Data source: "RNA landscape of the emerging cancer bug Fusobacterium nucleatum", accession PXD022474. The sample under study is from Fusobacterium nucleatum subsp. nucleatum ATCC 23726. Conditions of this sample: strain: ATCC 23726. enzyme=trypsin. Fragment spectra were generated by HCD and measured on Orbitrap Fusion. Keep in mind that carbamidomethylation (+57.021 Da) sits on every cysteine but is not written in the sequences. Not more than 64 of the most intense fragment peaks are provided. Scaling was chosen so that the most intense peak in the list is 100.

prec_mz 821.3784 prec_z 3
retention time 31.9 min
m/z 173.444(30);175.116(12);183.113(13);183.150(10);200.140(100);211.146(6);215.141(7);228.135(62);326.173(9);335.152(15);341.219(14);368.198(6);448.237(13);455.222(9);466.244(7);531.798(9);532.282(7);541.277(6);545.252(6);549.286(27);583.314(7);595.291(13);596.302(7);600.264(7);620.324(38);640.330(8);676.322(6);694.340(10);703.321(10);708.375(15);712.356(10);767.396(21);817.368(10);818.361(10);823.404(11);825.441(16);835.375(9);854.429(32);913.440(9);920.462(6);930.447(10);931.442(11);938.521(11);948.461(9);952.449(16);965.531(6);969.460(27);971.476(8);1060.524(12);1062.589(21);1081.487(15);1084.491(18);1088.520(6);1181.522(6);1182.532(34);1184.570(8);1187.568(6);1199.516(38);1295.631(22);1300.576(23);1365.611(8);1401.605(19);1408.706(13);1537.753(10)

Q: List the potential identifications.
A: NLGTYGDGGLITTN[Deamidated]DDSFATICR
Estimated probability: 99%

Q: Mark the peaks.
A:
200.140,a2
228.135,b2
1199.516,y10
620.324,y5
854.429,y7
969.460,y8
549.286,y4
1300.576,y11
767.396,y6
1401.605,y12
1084.491,y9
335.152,y2
341.219,internal GGLI
448.237,y3
175.116,y1
931.442,b10-NH3
930.447,b10-H2O
817.368,b9-H2O
703.321,b7-H2O
948.461,b10
835.375,b9
215.141,internal IT
600.264,y10²⁺
920.462,a10
368.198,b4-H2O
1181.522,y10-H2O

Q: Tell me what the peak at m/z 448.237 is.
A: For m/z 448.237, the assignment is y3: the last 3 residues (ICR), charge 1+.

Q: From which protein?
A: DegT/DnrJ/EryC1/StrS aminotransferase family protein (degT, D5RFH1), residues 194 to 216.

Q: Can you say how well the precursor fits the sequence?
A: The m/z should be 821.3762 in theory, so the error is +2.7 ppm.

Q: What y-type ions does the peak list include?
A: y1, y2, y3, y4, y5, y6, y7, y8, y9, y10, y11 and y12.